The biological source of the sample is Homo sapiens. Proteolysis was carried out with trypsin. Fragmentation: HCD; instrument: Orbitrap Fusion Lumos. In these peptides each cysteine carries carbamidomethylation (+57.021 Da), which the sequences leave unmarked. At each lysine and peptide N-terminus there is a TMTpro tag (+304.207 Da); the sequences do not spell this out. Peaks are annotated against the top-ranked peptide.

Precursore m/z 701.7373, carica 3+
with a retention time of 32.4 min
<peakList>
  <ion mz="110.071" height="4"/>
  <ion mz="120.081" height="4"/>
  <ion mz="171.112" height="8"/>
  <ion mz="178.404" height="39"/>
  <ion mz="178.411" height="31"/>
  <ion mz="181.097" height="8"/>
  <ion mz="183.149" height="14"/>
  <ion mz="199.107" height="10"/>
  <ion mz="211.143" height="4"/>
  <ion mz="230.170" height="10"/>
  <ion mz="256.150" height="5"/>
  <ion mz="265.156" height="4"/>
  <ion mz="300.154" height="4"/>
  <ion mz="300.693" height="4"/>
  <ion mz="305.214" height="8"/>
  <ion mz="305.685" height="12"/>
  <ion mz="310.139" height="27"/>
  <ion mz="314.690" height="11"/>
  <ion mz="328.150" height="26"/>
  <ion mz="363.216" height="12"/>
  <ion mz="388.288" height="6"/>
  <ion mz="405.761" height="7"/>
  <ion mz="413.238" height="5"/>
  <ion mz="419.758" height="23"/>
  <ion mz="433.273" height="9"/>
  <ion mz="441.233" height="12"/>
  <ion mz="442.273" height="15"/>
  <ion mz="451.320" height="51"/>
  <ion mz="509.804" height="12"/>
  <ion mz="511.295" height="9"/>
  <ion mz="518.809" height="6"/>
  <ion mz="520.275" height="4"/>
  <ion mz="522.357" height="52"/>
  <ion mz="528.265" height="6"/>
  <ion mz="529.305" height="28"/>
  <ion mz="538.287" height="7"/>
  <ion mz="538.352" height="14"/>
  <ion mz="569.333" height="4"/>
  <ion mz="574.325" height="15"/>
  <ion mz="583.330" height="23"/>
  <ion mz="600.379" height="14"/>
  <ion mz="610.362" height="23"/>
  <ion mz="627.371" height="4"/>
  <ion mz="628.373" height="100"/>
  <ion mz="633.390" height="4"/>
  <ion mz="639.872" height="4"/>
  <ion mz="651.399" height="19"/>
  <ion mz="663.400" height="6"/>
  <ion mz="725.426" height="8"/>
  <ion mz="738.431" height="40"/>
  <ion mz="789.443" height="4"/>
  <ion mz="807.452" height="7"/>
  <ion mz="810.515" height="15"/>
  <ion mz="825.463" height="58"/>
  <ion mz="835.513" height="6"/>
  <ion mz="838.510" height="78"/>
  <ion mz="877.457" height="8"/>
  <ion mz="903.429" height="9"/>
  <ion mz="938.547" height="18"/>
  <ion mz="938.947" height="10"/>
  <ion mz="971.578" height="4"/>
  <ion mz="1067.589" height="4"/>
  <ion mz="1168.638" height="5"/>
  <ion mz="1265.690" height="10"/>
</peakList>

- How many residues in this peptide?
  It contains 14 residues.

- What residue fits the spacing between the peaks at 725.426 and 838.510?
  Difference 113.084, in line with leucine or isoleucine (L/I) (residue mass 113.084).

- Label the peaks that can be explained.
  y(1) 451.320, y(2) 522.357, y(3) 651.399, y(4) 738.431, y(5) 825.463, y(5)^2 413.238, y(6) 938.547, y(7) 1067.589, y(8) 1168.638, y(9) 1265.690, b(1) 442.273, b(2) 529.305, b(2)^2 265.156, b(3) 628.373, b(3)^2 314.690, b(4) 725.426, b(4)^2 363.216, b(5) 838.510, b(5)^2 419.758, b(7)^2 518.809, b(8)^2 583.330, b(9)^2 639.872, y(3)-H2O 633.390, y(5)-H2O 807.452, b(2)-H2O 511.295, b(2)-H2O^2 256.150, b(3)-H2O 610.362, b(3)-H2O^2 305.685, b(7)-H2O^2 509.804, b(8)-H2O^2 574.325, a(3) 600.379, a(5) 810.515, internal PT-CO 171.112, internal PT-H2O 181.097, internal PL-CO 183.149, internal PT 199.107, internal PL 211.143, internal PTE-H2O 310.139, internal PTE 328.150, internal LPTE 441.233, internal PTELS 528.265, internal PLPTE 538.287, Imm-H 110.071, intact tag 305.214

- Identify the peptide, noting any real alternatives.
  HSVPLPTELSSEAK [confident, 99%]

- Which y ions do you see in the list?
  y1, y2, y3, y4, y5, y6, y7, y8 and y9.

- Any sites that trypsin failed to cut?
  None.

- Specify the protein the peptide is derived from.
  MICOS complex subunit MIC27 (APOOL, Q6UXV4), residues 219 to 232.